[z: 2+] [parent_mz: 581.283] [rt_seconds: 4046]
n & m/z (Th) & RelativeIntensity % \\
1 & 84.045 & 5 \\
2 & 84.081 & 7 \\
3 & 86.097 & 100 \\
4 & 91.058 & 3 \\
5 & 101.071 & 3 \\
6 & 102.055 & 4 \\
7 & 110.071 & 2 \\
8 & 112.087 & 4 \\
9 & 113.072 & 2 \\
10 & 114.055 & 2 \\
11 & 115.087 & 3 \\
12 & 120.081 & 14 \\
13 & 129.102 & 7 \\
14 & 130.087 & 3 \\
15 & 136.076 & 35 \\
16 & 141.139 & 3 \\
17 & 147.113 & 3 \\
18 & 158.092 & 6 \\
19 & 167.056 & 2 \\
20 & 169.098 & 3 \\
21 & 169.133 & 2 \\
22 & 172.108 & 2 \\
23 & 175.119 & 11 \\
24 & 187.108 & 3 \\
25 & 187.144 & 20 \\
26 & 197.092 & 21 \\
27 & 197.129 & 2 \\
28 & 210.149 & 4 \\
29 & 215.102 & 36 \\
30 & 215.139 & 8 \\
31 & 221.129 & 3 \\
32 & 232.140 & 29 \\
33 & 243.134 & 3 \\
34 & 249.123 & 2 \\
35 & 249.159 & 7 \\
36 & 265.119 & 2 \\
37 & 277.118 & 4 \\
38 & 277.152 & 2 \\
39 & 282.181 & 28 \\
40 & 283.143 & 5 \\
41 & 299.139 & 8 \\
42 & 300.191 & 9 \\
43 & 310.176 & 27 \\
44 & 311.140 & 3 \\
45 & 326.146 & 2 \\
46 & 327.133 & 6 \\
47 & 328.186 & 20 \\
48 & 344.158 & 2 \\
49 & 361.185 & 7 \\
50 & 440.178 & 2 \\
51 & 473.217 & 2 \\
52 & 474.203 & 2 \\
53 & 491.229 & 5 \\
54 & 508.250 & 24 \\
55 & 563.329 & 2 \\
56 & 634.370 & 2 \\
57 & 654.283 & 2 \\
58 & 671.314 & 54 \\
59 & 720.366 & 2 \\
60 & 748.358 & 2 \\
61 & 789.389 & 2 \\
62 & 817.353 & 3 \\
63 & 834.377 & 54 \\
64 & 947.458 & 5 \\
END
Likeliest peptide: (+42.01)-ATLYYFEGR (confidence 99%)
Calculated mass: 1160.5502 Da
Share of listed intensity explained: 85%
Backbone bonds with an ion: 8 of 8
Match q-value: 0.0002
Protein: Glutathione transferase (RRG08_027082, A0AAE1CPN6)
Location: 2-10
Protein's organism: Elysia crispata
Order not fixed by the main ion series: none
Interpreted peaks:
84.045  immonium E-H2O
86.097  immonium L/I
102.055  immonium E
112.087  immonium R-NH3
114.055  b1
120.081  immonium F
136.076  immonium Y
158.092  y1-NH3
175.119  y1
187.108  a2
187.144  int(TL-CO)
197.092  b2-H2O
197.129  int(TL-H2O)
215.102  b2
215.139  int(TL)
232.140  y2
249.123  int(FE-CO)
249.159  int(LY-CO)
277.118  int(FE)
277.152  int(LY)
283.143  int(YF-CO)
299.139  int(YY-CO)
300.191  a3
310.176  b3-H2O
311.140  int(YF)
327.133  int(YY)
328.186  b3
344.158  y3-NH3
361.185  y3
440.178  int(YFE)
474.203  int(YYF)
491.229  y4-NH3
508.250  y4
654.283  y5-NH3
671.314  y5
817.353  y6-NH3
834.377  y6
947.458  y7

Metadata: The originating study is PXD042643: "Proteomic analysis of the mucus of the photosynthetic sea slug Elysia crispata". The sample comes from Elysia crispata. Sample conditions: material: mucus; time: adult. For digestion, trypsin was used. MS2 spectra: HCD, acquired on Q Exactive.